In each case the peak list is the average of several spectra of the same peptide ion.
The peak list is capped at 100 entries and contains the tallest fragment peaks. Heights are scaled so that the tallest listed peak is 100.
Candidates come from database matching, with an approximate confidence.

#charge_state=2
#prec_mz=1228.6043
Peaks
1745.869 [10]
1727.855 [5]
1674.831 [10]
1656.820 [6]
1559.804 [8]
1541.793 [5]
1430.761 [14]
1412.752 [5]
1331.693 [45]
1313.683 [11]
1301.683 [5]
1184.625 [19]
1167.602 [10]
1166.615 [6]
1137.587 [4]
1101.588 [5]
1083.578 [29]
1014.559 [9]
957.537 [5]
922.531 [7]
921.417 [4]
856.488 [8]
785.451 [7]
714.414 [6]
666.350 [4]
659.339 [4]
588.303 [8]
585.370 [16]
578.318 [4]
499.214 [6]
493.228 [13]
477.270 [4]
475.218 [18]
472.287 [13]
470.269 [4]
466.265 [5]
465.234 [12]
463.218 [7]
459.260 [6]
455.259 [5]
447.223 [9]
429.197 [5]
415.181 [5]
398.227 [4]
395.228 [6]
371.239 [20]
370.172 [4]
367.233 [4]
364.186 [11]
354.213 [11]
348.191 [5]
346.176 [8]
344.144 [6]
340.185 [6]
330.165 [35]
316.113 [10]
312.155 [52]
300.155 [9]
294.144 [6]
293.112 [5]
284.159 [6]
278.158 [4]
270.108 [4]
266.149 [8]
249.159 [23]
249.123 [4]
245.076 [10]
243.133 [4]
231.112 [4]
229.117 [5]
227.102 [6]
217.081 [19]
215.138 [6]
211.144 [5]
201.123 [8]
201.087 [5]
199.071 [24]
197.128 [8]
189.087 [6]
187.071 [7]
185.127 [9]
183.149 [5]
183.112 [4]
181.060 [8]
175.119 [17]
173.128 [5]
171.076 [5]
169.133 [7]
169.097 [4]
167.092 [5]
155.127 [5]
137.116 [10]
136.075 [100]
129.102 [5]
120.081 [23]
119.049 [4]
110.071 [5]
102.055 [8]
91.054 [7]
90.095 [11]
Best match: ESLYLADEVFM[Carbamidomethyl]SGTAAEITPVR [near certain, 99%]
Mods: carbamidomethylation on M11
Chemical formula: C108H170N26O37S
Calculated mass: 2455.1941 Da
Intensity explained: 62%
Bonds covered: 14 of 21
Source protein: Branched-chain-amino-acid aminotransferase (ilvE, P0AB80)
Location: 245-266
Organism: Escherichia coli
Fragment assignments: 102.055: a(1); 120.081: imm. F; 136.075: imm. Y; 169.133: int. PV-CO; 173.128: int. SL-CO; 175.119: y(1); 183.112: int. SL-H2O; 185.127: int. LA; 187.071: int. AD; 189.087: a(2); 197.128: int. PV; 199.071: b(2)-H2O; 201.087: int. AE; 201.123: int. SL; 215.138: int. IT; 217.081: b(2); 229.117: int. EV; 243.133: int. EI; 245.076: int. DE; 300.155: int. LAD; 312.155: b(3)-H2O; 316.113: int. ADE; 330.165: b(3); 344.144: int. DEV; 346.176: int. SLY-H2O; 348.191: int. YLA; 354.213: y(3)-NH3; 364.186: int. SLY; 371.239: y(3); 415.181: int. ADEV; 429.197: int. LADE; 455.259: y(4)-NH3; 463.218: int. YLAD; 465.234: a(4); 472.287: y(4); 475.218: b(4)-H2O; 477.270: int. SLYL; 493.228: b(4); 585.370: y(5); 588.303: b(5)-H2O; 659.339: b(6)-H2O; 714.414: y(6); 785.451: y(7); 856.488: y(8); 921.417: b(8); 957.537: y(9); 1014.559: y(10); 1083.578: y(11)-H2O; 1101.588: y(11)

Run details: Origin (species): Escherichia coli. The fragmentation method was HCD.